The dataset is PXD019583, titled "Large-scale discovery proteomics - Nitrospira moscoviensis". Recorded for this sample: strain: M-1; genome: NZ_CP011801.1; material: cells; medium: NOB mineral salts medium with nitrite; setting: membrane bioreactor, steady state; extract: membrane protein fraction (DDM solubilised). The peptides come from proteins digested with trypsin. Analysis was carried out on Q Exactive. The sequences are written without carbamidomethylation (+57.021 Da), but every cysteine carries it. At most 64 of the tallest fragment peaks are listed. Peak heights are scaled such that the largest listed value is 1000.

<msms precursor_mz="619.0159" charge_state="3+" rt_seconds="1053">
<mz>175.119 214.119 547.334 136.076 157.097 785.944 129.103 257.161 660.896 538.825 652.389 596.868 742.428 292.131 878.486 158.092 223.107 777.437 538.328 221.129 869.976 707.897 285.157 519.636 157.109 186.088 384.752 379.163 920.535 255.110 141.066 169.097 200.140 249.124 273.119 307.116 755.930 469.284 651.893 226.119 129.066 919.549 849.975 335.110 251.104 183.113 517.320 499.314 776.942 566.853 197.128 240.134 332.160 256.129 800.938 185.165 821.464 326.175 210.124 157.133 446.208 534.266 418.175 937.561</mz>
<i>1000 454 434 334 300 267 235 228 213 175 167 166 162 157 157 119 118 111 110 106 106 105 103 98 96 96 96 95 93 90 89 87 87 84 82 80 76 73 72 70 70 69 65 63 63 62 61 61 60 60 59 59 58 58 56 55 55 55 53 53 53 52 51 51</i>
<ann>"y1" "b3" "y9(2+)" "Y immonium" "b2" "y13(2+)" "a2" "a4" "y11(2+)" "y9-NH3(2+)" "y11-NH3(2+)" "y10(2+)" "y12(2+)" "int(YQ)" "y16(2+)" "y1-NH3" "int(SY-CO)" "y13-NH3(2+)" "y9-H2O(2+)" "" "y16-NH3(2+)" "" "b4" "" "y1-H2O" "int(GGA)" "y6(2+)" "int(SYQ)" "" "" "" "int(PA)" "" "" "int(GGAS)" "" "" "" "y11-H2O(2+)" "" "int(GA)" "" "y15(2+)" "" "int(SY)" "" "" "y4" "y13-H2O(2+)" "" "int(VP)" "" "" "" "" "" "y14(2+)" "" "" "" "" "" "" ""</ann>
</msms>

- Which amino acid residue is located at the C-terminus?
  Arginine (R)

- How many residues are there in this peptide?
  It has 17 residues.

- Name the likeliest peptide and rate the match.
  VGGASYQVPVEIRPARR
Confidence in the match: confident, 99%

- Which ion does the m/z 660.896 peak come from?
  mz=660.896; ion=y11(2+); description=the last 11 residues (QVPVEIRPARR), charge 2+

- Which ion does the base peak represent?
  m/z 175.119 is labelled y1, which refers to the last residue (R), charge 1+.